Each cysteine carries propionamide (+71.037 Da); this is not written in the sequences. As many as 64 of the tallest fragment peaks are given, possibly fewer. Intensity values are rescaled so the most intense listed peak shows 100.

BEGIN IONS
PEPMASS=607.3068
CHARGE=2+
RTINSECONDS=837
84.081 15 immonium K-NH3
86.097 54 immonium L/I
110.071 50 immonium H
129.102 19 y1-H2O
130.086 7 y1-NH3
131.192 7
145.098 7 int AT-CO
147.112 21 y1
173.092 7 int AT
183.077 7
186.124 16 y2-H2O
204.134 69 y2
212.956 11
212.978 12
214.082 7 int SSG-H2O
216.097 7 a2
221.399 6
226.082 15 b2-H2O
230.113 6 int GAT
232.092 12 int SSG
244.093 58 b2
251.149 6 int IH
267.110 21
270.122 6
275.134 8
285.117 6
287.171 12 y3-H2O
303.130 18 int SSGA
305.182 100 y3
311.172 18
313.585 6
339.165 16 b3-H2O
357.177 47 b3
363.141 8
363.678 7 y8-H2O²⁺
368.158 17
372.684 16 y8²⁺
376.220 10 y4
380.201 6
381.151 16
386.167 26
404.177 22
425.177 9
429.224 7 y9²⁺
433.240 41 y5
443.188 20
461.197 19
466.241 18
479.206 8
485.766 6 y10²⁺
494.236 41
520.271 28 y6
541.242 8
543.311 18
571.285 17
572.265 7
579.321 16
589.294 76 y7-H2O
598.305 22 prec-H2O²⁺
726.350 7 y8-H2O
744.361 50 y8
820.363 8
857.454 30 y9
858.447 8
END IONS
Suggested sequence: ENIIHSSGATGK (confidence 0.90)
Precursor mass error: -8.9 ppm; Share of listed intensity explained: 68%; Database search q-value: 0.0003; From protein: Zeta-crystallin (CRYZ, O97764); Taxon: Bos taurus; Measured neutral mass: 1212.599 Da; Cleavage: one end was not made by the enzyme; Order not shown by the fragments: E1-N2, H5-S6

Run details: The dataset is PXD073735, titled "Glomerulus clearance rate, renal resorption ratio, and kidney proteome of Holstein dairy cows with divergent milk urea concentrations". Taxon: Bos taurus. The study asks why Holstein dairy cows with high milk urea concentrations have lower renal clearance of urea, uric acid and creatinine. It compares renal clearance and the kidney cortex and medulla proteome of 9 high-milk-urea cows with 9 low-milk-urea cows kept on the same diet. Sample conditions: strain: German Holstein; material: kidney cortex and medulla; medium: total mixed ration, 15% crude protein. Proteins were cut into peptides with trypsin. Source instrument: Q Exactive HF.